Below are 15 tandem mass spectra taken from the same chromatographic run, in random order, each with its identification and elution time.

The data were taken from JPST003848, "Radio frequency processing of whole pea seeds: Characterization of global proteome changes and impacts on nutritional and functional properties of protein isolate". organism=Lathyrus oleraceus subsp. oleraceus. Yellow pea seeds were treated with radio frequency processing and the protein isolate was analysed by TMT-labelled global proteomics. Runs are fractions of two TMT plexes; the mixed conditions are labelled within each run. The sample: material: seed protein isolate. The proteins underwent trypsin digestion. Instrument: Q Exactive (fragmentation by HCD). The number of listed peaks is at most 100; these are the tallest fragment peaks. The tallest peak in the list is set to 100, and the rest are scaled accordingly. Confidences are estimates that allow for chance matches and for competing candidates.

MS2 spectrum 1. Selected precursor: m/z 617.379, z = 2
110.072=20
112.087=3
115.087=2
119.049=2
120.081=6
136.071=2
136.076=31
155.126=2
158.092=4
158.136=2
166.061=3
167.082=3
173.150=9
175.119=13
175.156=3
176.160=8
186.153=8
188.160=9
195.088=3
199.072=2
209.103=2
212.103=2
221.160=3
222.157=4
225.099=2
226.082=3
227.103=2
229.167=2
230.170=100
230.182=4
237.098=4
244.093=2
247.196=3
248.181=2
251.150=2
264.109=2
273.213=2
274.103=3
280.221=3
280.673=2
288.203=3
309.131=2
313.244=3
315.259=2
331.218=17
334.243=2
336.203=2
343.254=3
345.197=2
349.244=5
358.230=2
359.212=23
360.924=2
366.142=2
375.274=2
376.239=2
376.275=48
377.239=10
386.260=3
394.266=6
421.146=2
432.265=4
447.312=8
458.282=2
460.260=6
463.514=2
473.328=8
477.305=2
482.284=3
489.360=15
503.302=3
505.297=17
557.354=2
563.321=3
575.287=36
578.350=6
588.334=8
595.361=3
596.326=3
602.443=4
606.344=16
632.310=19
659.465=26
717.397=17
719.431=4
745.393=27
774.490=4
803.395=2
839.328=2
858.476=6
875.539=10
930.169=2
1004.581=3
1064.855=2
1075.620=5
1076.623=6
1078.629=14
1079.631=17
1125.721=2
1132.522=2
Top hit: (+229.16)-ETDGLLK(+229.16)
Reliability: 0.99
Annotated peaks:
* 230.170 = intact tag
* 274.103 = internal-TDG
* 331.218 = a1
* 359.212 = b1
* 376.275 = y1
* 432.265 = a2
* 460.260 = b2
* 489.360 = y2
* 575.287 = b3
* 602.443 = y3
* 632.310 = b4
* 659.465 = y4
* 717.397 = a5
* 745.393 = b5
* 774.490 = y5
* 858.476 = b6
* 875.539 = y6
Probable co-eluting peptide: (+229.16)-FQTLYENENGHIR, charge 3, m/z 617.32; its peaks: y1 175.119, y2 288.203, y4 482.284, b2 505.297, y5 596.326, b3 606.344, b4 719.431
tR = 42.2 min

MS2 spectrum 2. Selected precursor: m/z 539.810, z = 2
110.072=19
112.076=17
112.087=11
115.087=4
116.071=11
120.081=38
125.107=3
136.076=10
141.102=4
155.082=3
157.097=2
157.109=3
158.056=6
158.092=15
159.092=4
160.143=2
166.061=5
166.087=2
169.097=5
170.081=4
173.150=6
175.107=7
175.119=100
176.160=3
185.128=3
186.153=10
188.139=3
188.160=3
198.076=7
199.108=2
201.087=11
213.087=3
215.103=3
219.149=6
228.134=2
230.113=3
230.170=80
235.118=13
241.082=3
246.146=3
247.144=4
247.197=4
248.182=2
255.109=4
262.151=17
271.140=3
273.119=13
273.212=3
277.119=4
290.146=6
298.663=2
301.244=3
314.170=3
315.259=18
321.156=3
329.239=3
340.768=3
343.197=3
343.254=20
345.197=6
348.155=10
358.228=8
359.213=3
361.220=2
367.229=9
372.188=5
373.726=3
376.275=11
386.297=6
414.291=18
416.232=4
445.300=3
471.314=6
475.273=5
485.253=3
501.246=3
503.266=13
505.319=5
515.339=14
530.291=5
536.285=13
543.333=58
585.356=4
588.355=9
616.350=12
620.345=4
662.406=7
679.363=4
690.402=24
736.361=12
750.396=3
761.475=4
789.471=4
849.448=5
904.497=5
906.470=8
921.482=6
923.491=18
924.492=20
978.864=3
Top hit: (+229.16)-LAEFVDR
Reliability: 0.98
Annotated peaks:
* 112.087 = imm. R-NH3
* 120.081 = imm. F
* 157.109 = y1-H2O
* 158.092 = y1-NH3
* 175.119 = y1
* 201.087 = internal-AE
* 215.103 = internal-VD
* 219.149 = internal-FV-CO
* 230.170 = intact tag
* 247.144 = internal-FV
* 273.119 = y2-NH3
* 277.119 = internal-EF
* 290.146 = y2
* 315.259 = a1
* 343.254 = b1
* 348.155 = internal-AEF
* 372.188 = y3-NH3
* 386.297 = a2
* 414.291 = b2
* 515.339 = a3
* 536.285 = y4
* 543.333 = b3
* 662.406 = a4
* 690.402 = b4
* 736.361 = y6
* 761.475 = a5
* 789.471 = b5
* 904.497 = b6
tR = 49.0 min

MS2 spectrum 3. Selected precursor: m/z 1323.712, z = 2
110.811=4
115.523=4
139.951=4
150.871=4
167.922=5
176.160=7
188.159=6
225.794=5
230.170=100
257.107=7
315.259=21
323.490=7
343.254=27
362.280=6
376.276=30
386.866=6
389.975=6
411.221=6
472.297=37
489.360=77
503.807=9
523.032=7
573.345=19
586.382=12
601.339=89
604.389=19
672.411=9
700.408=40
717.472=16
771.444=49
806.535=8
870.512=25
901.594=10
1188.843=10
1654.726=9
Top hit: (+229.16)-LEEVAVTTGEENEDAILDLK(+229.16)
Reliability: 0.99
Annotated peaks:
* 230.170 = intact tag
* 315.259 = a1
* 343.254 = b1
* 376.276 = y1
* 472.297 = b2
* 489.360 = y2
* 573.345 = a3
* 586.382 = y3-H2O
* 601.339 = b3
* 604.389 = y3
* 672.411 = a4
* 700.408 = b4
* 717.472 = y4
* 771.444 = b5
* 870.512 = b6
* 901.594 = y6
tR = 78.0 min

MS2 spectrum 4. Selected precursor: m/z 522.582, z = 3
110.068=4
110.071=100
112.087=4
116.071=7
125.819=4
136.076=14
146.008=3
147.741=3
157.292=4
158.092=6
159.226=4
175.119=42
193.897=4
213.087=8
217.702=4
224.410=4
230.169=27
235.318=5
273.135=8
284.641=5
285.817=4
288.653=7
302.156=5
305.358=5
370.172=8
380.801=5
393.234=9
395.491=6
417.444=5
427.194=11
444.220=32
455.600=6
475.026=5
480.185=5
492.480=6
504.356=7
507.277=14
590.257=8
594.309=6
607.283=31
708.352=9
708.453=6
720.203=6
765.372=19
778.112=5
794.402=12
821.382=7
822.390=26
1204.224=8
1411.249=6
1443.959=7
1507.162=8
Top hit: (+229.16)-YGGSGGGGHYGPDR
Reliability: 0.99
Annotated peaks:
* 110.071 = imm. H
* 112.087 = imm. R-NH3
* 136.076 = imm. Y
* 158.092 = y1-NH3
* 175.119 = y1
* 213.087 = internal-PD
* 230.169 = intact tag
* 370.172 = y3-NH3
* 393.234 = b1
* 427.194 = y4-NH3
* 444.220 = y4
* 507.277 = b3
* 590.257 = y5-NH3
* 594.309 = b4
* 607.283 = y5
* 708.352 = b6
* 765.372 = b7
* 794.402 = a8
* 822.390 = b8
tR = 18.3 min

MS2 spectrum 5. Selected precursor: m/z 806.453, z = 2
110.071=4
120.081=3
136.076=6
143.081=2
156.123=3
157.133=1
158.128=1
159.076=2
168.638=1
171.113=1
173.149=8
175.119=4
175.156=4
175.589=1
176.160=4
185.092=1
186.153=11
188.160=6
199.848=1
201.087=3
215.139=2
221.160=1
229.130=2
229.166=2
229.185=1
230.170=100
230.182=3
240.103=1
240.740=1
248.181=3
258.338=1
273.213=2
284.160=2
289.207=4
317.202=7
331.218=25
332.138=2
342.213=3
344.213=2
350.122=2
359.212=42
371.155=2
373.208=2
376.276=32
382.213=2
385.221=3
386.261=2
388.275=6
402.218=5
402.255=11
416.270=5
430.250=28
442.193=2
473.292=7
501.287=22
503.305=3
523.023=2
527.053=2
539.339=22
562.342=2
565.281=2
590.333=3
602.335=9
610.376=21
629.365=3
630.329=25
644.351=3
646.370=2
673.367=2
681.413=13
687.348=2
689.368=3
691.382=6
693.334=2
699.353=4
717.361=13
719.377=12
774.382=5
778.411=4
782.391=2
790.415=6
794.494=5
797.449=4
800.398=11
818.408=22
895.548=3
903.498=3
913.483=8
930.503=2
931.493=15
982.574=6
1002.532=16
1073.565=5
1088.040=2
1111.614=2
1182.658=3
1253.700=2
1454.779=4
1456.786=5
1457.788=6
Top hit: (+229.16)-EAAESTLAAYK(+229.16)
Reliability: 0.99
Annotated peaks:
* 136.076 = imm. Y
* 143.081 = internal-AA
* 201.087 = internal-AE
* 215.139 = internal-TL
* 230.170 = intact tag
* 331.218 = a1
* 359.212 = b1
* 373.208 = internal-STLA
* 376.276 = y1
* 402.255 = a2
* 430.250 = b2
* 473.292 = a3
* 501.287 = b3
* 539.339 = y2
* 602.335 = a4
* 610.376 = y3
* 630.329 = b4
* 681.413 = y4
* 689.368 = a5
* 699.353 = b5-H2O
* 717.361 = b5
* 790.415 = a6
* 794.494 = y5
* 797.449 = prec-H2O^2
* 800.398 = b6-H2O
* 818.408 = b6
* 895.548 = y6
* 903.498 = a7
* 913.483 = b7-H2O
* 931.493 = b7
* 982.574 = y7
* 1002.532 = b8
* 1073.565 = b9
* 1111.614 = y8
* 1182.658 = y9
* 1253.700 = y10
tR = 46.8 min

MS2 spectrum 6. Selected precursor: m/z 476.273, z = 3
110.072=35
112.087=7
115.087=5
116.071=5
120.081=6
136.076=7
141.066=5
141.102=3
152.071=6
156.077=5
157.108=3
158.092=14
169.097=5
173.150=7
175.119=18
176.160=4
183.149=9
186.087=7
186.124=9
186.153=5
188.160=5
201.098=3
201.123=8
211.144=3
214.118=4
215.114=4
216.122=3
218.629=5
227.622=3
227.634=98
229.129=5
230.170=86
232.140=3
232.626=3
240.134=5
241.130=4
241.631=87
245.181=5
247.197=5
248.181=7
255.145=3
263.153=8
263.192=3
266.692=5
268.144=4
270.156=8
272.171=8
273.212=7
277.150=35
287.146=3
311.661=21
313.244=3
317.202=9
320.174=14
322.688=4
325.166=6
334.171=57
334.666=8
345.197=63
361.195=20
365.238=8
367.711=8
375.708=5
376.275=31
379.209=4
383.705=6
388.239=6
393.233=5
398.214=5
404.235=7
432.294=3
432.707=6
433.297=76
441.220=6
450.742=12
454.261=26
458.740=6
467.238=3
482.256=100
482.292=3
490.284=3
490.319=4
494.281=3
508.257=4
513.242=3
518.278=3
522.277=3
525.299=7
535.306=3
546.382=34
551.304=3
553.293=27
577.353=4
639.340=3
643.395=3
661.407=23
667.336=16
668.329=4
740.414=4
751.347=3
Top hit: (+229.16)-DHANVDLGK(+229.16)
Reliability: 0.99
Annotated peaks:
* 110.072 = imm. H
* 158.092 = internal-AN-CO
* 186.087 = internal-AN
* 186.124 = internal-NV-CO
* 214.118 = internal-NV
* 230.170 = intact tag
* 232.626 = b2-H2O^2
* 241.631 = b2^2
* 268.144 = b3-H2O^2
* 277.150 = b3^2
* 317.202 = a1
* 325.166 = b4-H2O^2
* 334.171 = b4^2
* 345.197 = b1
* 376.275 = y1
* 383.705 = b5^2
* 432.707 = b6-NH3^2
* 433.297 = y2
* 441.220 = b6^2
* 454.261 = a2
* 482.256 = b2
* 525.299 = a3
* 546.382 = y3
* 553.293 = b3
* 639.340 = a4
* 643.395 = y4-H2O
* 661.407 = y4
* 667.336 = b4
tR = 31.8 min

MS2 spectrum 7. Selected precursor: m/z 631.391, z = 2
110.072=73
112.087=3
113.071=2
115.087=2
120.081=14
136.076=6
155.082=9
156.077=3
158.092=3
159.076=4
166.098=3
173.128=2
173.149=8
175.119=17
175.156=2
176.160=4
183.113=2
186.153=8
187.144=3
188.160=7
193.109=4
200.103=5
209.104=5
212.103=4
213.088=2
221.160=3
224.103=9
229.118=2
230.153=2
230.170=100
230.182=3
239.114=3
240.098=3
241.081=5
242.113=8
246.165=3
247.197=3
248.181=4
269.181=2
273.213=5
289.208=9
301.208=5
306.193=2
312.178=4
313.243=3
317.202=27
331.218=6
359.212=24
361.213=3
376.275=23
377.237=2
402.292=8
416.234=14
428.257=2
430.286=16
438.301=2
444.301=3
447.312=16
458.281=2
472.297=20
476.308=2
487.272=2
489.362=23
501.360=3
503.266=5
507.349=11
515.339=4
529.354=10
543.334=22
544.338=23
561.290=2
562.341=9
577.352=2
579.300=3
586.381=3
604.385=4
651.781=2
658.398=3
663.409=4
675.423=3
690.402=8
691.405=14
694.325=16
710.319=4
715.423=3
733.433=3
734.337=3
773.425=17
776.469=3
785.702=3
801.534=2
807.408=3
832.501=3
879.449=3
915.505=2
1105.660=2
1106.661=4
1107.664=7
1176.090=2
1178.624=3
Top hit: (+229.16)-SIVEDLK(+229.16)
Reliability: 0.98
Annotated peaks:
* 230.170 = intact tag
* 289.208 = a1
* 317.202 = b1
* 376.275 = y1
* 402.292 = a2
* 430.286 = b2
* 489.362 = y2
* 501.360 = a3
* 529.354 = b3
* 586.381 = y3-H2O
* 604.385 = y3
* 658.398 = b4
* 715.423 = y4-H2O
* 733.433 = y4
* 773.425 = b5
* 832.501 = y5
tR = 51.3 min

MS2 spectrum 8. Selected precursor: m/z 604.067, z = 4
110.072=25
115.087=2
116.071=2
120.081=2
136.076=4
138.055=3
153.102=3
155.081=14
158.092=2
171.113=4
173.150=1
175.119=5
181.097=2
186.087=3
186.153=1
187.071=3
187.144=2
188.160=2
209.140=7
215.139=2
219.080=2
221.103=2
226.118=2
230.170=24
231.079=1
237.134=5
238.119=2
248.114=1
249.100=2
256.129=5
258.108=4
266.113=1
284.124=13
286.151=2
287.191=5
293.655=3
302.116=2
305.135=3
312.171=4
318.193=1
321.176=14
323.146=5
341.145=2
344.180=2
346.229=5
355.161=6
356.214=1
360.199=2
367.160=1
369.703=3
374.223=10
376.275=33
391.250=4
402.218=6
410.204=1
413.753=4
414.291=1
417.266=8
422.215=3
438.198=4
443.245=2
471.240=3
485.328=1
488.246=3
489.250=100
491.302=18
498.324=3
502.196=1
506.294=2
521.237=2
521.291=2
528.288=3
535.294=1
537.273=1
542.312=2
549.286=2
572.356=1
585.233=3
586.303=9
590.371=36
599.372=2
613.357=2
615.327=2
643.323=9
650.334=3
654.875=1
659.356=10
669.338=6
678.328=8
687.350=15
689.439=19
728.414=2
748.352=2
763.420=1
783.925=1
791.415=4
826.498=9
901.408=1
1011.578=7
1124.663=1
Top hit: (+229.16)-GSDPTPGEAM(+15.99)TIGQHVVDK(+229.16)
Reliability: 0.98
Annotated peaks:
* 110.072 = imm. H
* 155.081 = internal-PG
* 158.092 = internal-GQ-CO
* 171.113 = internal-IG
* 186.087 = internal-GQ
* 187.071 = internal-GE
* 187.144 = internal-TI-CO
* 209.140 = internal-HV-CO
* 215.139 = internal-TI
* 219.080 = internal-AM(+15.99)
* 230.170 = intact tag
* 237.134 = internal-HV
* 238.119 = internal-TPG-H2O
* 256.129 = internal-TPG
* 258.108 = internal-GEA
* 266.113 = internal-PGE-H2O
* 284.124 = internal-PGE
* 287.191 = b1
* 323.146 = internal-GQH
* 346.229 = a2
* 355.161 = internal-PGEA
* 356.214 = b2-H2O
* 374.223 = b2
* 376.275 = y1
* 413.753 = y5^2
* 422.215 = internal-GQHV
* 471.240 = b3-H2O
* 489.250 = b3
* 491.302 = y2
* 502.196 = internal-PGEAM(+15.99)
* 506.294 = y7^2
* 572.356 = y3-H2O
* 586.303 = b4
* 590.371 = y3
* 613.357 = y9^2
* 659.356 = a5
* 669.338 = b5-H2O
* 687.350 = b5
* 689.439 = y4
* 826.498 = y5
* 1011.578 = y7
* 1124.663 = y8
tR = 44.9 min

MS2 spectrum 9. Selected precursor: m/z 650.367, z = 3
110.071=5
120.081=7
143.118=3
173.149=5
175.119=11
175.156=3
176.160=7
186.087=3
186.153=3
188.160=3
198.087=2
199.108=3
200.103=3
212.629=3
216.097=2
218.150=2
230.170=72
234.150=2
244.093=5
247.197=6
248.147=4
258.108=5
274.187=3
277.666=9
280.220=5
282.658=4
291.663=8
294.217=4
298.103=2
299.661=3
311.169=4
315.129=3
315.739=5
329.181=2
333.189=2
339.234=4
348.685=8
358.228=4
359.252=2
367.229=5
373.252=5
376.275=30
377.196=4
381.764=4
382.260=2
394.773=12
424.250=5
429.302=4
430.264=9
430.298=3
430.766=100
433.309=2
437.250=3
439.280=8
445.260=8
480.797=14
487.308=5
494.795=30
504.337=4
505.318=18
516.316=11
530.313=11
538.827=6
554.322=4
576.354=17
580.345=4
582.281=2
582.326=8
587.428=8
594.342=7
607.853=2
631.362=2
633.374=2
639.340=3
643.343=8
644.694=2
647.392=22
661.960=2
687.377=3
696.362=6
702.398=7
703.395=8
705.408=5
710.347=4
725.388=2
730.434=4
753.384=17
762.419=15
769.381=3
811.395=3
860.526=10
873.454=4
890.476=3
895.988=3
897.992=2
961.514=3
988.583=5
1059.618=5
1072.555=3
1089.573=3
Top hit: (+229.16)-K(+229.16)ASDQAQDAAEK(+229.16)
Reliability: 0.99
Annotated peaks:
* 200.103 = internal-QA
* 216.097 = internal-DQ-CO
* 230.170 = intact tag
* 244.093 = internal-DQ
* 258.108 = internal-DAA
* 294.217 = b1^2
* 315.129 = internal-DQA
* 359.252 = y1-NH3
* 373.252 = b3^2
* 376.275 = y1
* 430.766 = b4^2
* 487.308 = y2-H2O
* 494.795 = b5^2
* 505.318 = y2
* 530.313 = b6^2
* 576.354 = y3
* 587.428 = b1
* 594.342 = b7^2
* 643.343 = b8-NH3^2
* 644.694 = prec-NH3^3
* 647.392 = y4
* 687.377 = b9^2
* 762.419 = y5
* 860.526 = b4
* 873.454 = y6-NH3
* 890.476 = y6
* 961.514 = y7
* 988.583 = b5
* 1059.618 = b6
* 1072.555 = y8-NH3
* 1089.573 = y8
tR = 26.9 min

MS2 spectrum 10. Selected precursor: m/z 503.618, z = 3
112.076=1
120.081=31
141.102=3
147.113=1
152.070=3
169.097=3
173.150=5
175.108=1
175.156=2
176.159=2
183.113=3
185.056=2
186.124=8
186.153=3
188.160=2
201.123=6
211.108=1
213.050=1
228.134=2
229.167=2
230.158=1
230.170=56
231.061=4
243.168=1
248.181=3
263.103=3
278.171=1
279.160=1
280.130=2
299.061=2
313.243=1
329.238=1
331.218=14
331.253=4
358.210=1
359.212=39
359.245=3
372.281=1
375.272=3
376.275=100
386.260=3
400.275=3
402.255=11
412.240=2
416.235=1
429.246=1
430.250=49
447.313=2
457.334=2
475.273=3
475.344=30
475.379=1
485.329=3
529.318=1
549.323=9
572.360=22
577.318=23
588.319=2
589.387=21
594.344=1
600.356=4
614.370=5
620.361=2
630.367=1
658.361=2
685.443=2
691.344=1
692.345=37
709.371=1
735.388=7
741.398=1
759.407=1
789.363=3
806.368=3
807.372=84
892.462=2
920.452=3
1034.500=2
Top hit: (+229.16)-EAFDDLNVK(+229.16)
Reliability: 0.99
Annotated peaks:
* 120.081 = imm. F
* 228.134 = internal-LN
* 230.170 = intact tag
* 231.061 = internal-DD
* 263.103 = internal-FD
* 331.218 = a1
* 359.212 = b1
* 359.245 = y1-NH3
* 376.275 = y1
* 402.255 = a2
* 412.240 = b2-H2O
* 430.250 = b2
* 457.334 = y2-H2O
* 475.344 = y2
* 549.323 = a3
* 572.360 = y3-NH3
* 577.318 = b3
* 589.387 = y3
* 685.443 = y4-NH3
* 692.345 = b4
* 789.363 = b5-H2O
* 807.372 = b5
* 892.462 = a6
* 920.452 = b6
* 1034.500 = b7
tR = 53.9 min

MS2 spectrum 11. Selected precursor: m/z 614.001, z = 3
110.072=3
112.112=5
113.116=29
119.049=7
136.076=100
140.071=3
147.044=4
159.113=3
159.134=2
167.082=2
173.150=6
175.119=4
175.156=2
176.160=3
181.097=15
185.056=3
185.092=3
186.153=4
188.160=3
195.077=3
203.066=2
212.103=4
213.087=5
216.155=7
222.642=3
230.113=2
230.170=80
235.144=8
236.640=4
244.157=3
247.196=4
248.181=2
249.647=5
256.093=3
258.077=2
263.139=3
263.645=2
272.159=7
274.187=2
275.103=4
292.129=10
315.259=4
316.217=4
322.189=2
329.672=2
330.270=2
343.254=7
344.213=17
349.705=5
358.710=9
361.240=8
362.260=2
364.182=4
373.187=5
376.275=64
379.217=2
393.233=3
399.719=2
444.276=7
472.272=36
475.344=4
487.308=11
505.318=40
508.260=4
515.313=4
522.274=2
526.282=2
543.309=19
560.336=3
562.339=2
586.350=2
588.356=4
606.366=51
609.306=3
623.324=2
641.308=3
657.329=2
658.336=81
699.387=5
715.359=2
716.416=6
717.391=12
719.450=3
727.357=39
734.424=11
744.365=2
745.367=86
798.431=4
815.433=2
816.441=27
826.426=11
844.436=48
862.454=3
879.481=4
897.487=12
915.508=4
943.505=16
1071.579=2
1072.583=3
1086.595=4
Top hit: (+229.16)-NQADSVVYQTEK(+229.16)
Reliability: 0.99
Annotated peaks:
* 136.076 = imm. Y
* 185.056 = internal-DS-H2O
* 203.066 = internal-DS
* 212.103 = internal-QT-H2O
* 230.113 = internal-QT
* 230.170 = intact tag
* 235.144 = internal-VY-CO
* 244.157 = y2-H2O^2
* 263.139 = internal-VY
* 292.129 = internal-YQ
* 316.217 = a1
* 344.213 = b1
* 358.710 = y4-H2O^2
* 376.275 = y1
* 444.276 = a2
* 472.272 = b2
* 487.308 = y2-H2O
* 505.318 = y2
* 515.313 = a3
* 526.282 = b3-NH3
* 543.309 = b3
* 588.356 = y3-H2O
* 606.366 = y3
* 641.308 = b4-NH3
* 658.336 = b4
* 716.416 = y4-H2O
* 717.391 = y4-NH3
* 727.357 = b5-H2O
* 734.424 = y4
* 745.367 = b5
* 816.441 = a6
* 826.426 = b6-H2O
* 844.436 = b6
* 879.481 = y5-H2O
* 897.487 = y5
* 915.508 = a7
* 943.505 = b7
tR = 39.3 min

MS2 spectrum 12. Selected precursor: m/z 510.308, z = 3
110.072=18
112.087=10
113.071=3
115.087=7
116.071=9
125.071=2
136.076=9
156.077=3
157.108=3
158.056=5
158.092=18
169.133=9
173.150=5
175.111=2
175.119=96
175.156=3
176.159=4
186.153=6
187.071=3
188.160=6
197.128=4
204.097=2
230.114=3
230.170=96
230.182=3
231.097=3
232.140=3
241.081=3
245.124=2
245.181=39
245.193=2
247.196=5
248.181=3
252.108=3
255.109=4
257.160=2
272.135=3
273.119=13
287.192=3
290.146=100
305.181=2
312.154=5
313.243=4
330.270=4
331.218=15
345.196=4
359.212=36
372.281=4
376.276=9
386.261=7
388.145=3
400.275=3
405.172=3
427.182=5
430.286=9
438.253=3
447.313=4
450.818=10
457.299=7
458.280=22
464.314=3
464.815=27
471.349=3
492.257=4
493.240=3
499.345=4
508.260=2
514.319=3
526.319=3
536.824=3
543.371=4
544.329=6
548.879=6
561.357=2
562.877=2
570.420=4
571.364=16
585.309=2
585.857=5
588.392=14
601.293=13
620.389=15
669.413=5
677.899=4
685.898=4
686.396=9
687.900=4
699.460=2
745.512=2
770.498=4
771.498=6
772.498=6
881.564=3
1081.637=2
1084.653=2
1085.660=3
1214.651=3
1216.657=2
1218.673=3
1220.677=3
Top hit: (+229.16)-EVLK(+229.16)PVDDR
Reliability: 0.99
Annotated peaks:
* 112.087 = imm. R-NH3
* 157.108 = y1-H2O
* 158.092 = y1-NH3
* 169.133 = internal-PV-CO
* 175.119 = y1
* 197.128 = internal-PV
* 230.170 = intact tag
* 272.135 = y2-H2O
* 273.119 = y2-NH3
* 290.146 = y2
* 312.154 = internal-PVD
* 331.218 = a1
* 359.212 = b1
* 388.145 = y3-NH3
* 405.172 = y3
* 427.182 = internal-PVDD
* 430.286 = a2
* 458.280 = b2
* 464.815 = b4^2
* 471.349 = internal-LK(+229.16)
* 543.371 = a3
* 562.877 = b6^2
* 570.420 = internal-VLK(+229.16)
* 571.364 = b3
* 585.857 = y8^2
* 601.293 = y5
* 620.389 = b7^2
* 669.413 = internal-K(+229.16)PVD
* 677.899 = b8^2
tR = 37.1 min

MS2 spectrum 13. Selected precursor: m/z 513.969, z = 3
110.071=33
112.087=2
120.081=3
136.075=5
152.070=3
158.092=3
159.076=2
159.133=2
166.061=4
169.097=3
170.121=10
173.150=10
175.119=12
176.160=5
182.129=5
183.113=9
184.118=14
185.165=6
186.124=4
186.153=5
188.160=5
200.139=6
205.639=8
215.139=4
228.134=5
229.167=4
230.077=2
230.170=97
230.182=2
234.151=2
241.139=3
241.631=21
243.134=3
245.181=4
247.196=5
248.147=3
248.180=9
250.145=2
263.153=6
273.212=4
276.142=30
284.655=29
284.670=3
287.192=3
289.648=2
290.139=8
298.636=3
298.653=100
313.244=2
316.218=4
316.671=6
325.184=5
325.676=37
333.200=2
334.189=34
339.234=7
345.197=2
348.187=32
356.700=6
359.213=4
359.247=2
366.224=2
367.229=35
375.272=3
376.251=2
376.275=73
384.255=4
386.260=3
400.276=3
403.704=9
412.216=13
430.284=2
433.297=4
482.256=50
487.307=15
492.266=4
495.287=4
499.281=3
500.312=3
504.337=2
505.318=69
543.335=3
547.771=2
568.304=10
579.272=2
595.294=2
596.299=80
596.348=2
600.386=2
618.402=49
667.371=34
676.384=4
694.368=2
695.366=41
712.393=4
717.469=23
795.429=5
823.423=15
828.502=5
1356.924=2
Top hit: (+229.16)-HDNVQVLEK(+229.16)
Reliability: 0.99
Annotated peaks:
* 110.071 = imm. H
* 184.118 = b1^2
* 200.139 = internal-VQ-CO
* 215.139 = internal-LE-CO
* 228.134 = internal-VQ
* 230.077 = internal-DN
* 230.170 = intact tag
* 241.631 = b2^2
* 243.134 = internal-LE
* 289.648 = b3-H2O^2
* 290.139 = b3-NH3^2
* 298.653 = b3^2
* 339.234 = a1
* 348.187 = b4^2
* 359.247 = y1-NH3
* 367.229 = b1
* 376.275 = y1
* 403.704 = b5-NH3^2
* 412.216 = b5^2
* 482.256 = b2
* 487.307 = y2-H2O
* 505.318 = y2
* 568.304 = a3
* 579.272 = b3-NH3
* 596.299 = b3
* 600.386 = y3-H2O
* 618.402 = y3
* 667.371 = a4
* 695.366 = b4
* 717.469 = y4
* 795.429 = a5
* 823.423 = b5
* 828.502 = y5-NH3
tR = 34.9 min

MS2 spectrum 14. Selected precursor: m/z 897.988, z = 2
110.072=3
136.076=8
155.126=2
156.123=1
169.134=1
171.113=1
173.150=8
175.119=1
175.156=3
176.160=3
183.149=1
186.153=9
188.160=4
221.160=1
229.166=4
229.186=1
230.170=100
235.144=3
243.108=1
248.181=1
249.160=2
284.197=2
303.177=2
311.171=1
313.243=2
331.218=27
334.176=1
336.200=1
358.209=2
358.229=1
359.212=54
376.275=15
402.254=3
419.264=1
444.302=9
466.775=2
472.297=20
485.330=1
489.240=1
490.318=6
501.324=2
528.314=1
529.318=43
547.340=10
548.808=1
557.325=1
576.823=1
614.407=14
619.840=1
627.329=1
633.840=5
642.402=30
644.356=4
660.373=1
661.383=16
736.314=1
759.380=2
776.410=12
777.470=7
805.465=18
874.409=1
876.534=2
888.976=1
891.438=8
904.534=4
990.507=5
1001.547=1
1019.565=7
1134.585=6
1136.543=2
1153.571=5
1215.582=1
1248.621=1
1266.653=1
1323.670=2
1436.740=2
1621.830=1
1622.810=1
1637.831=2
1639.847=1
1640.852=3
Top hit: (+229.16)-ELGLYVDDNGNK(+229.16)
Reliability: 0.99
Annotated peaks:
* 136.076 = imm. Y
* 171.113 = internal-LG
* 230.170 = intact tag
* 284.197 = internal-LGL
* 331.218 = a1
* 334.176 = internal-GLY
* 359.212 = b1
* 376.275 = y1
* 444.302 = a2
* 472.297 = b2
* 490.318 = y2
* 501.324 = a3
* 529.318 = b3
* 547.340 = y3
* 614.407 = a4
* 642.402 = b4
* 644.356 = y4-NH3
* 661.383 = y4
* 759.380 = y5-NH3
* 776.410 = y5
* 777.470 = a5
* 805.465 = b5
* 874.409 = y6-NH3
* 876.534 = a6
* 888.976 = prec-H2O^2
* 891.438 = y6
* 904.534 = b6
* 990.507 = y7
* 1001.547 = b7-H2O
* 1019.565 = b7
* 1134.585 = b8
* 1136.543 = y8-NH3
* 1153.571 = y8
* 1248.621 = b9
* 1266.653 = y9
* 1323.670 = y10
tR = 54.0 min

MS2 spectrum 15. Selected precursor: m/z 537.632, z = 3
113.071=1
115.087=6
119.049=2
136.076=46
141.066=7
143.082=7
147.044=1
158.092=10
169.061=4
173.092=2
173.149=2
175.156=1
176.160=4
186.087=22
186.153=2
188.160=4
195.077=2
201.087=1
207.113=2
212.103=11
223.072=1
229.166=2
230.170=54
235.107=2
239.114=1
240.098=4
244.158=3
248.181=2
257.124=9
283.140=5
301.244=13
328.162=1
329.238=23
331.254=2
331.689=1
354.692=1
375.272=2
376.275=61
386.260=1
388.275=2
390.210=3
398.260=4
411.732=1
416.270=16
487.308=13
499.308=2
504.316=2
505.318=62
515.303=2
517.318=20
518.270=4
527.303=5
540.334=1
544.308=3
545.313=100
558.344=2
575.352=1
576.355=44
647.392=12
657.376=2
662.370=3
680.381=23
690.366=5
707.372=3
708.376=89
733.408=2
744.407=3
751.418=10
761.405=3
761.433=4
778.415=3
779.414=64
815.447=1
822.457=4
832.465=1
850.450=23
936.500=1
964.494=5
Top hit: (+229.16)-VSEYAANAAEK(+229.16)
Reliability: 0.99
Annotated peaks:
* 115.087 = internal-AA-CO
* 136.076 = imm. Y
* 143.082 = internal-AA
* 158.092 = internal-AN-CO
* 173.092 = internal-AE-CO
* 186.087 = internal-AN
* 201.087 = internal-AE
* 207.113 = internal-YA-CO
* 230.170 = intact tag
* 235.107 = internal-YA
* 244.158 = y2-H2O^2
* 257.124 = internal-AAN
* 301.244 = a1
* 328.162 = internal-AANA
* 329.238 = b1
* 376.275 = y1
* 388.275 = a2
* 398.260 = b2-H2O
* 416.270 = b2
* 487.308 = y2-H2O
* 505.318 = y2
* 517.318 = a3
* 527.303 = b3-H2O
* 545.313 = b3
* 558.344 = y3-H2O
* 576.355 = y3
* 647.392 = y4
* 680.381 = a4
* 690.366 = b4-H2O
* 708.376 = b4
* 744.407 = y5-NH3
* 751.418 = a5
* 761.405 = b5-H2O
* 761.433 = y5
* 779.414 = b5
* 815.447 = y6-NH3
* 822.457 = a6
* 832.465 = y6
* 850.450 = b6
* 936.500 = a7
* 964.494 = b7
tR = 40.1 min